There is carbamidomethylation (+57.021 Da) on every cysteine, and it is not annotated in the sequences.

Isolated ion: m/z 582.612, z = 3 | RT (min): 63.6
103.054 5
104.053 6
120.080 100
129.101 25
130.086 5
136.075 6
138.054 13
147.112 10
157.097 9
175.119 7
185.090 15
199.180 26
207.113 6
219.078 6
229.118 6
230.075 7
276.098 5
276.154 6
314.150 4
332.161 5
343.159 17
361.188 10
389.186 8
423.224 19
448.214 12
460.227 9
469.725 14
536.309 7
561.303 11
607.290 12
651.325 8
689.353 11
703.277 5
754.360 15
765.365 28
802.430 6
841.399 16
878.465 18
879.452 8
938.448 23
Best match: AM[Oxidation]GIMNSFINDIFEK (confidence 99%)
Elemental formula: C77H120N18O24S2
Explained intensity: 56%
Cleavages seen: 10 of 14
Observed mass: 1744.814 Da
Order taken from the database: A1-M2, M5-F8
Peak assignments: 147.112 y1, 276.154 y2, 423.224 y3, 536.309 y4, 651.325 y5, 765.365 y6, 878.465 y7, 219.078 b2, 276.098 b3, 389.186 b4, 129.101 y1-H2O, 130.086 y1-NH3, 703.277 b7-H2O, 361.188 a4, 229.118 int DI, 230.075 int ND, 343.159 int IND, 104.053 imm(M), 120.080 imm(F)

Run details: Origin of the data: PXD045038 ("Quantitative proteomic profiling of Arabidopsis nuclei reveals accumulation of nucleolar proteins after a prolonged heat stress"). Organism of origin: Arabidopsis thaliana. The sample: strain: Col-0; material: seedling nuclei; time: 15-day-old seedlings; medium: MS medium with 1% sucrose; extract: nuclear protein extract. Protease for the digest: trypsin. Data were collected on Q Exactive Plus.